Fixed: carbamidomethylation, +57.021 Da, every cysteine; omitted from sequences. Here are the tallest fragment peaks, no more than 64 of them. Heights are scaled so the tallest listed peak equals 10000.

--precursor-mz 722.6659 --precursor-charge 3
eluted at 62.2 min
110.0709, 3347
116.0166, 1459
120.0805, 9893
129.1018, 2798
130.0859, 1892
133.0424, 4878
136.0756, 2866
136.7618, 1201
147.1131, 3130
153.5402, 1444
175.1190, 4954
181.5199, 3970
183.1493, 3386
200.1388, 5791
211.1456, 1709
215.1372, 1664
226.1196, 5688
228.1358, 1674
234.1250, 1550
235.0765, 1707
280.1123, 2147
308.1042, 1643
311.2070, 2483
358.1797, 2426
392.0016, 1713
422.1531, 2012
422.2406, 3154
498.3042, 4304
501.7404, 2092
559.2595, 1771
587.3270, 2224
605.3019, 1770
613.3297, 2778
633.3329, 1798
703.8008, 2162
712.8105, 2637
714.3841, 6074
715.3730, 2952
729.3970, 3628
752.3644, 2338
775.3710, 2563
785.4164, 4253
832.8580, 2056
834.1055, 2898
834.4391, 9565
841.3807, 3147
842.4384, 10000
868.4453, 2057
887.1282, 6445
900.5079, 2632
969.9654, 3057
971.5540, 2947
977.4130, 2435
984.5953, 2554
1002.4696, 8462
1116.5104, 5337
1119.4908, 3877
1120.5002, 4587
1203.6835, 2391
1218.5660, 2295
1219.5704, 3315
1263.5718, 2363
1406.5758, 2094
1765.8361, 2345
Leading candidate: AGPLM(+15.99)SGICFNCGATDHTLK
Chance of being right: 99%
Runners-up: none in contention
PTMs: oxidation on M5
Formula: C90H144N26O30S3
Calculated mass: 2164.9704 Da
Organism: Toxoplasma gondii
Residues the ladder does not order: A1-P3, L4-C9, H17-L19
Peak identities: y8 at 842.4384; imm F at 120.0805; y9 at 1002.4696; y6 at 714.3841; b3 at 226.1196; y10 at 1116.5104; imm C(cam) at 133.0424; y4 at 498.3042; y7 at 785.4164; imm H at 110.0709; b5-CH4SO at 422.2406; y1 at 147.1131; y1-H2O at 129.1018; y5 at 613.3297; PLM(+15.99) internal at 358.1797; y11 at 1263.5718; y12-NH3²⁺ at 703.8008; y12-NH3 at 1406.5758; y9²⁺ at 501.7404; CFN internal at 422.1531; y1-NH3 at 130.0859

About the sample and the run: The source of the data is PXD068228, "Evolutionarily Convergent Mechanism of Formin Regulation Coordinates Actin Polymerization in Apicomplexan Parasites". This sample is of Toxoplasma gondii ME49 origin. Peptides were generated by digestion with trypsin. The data come from Orbitrap Eclipse.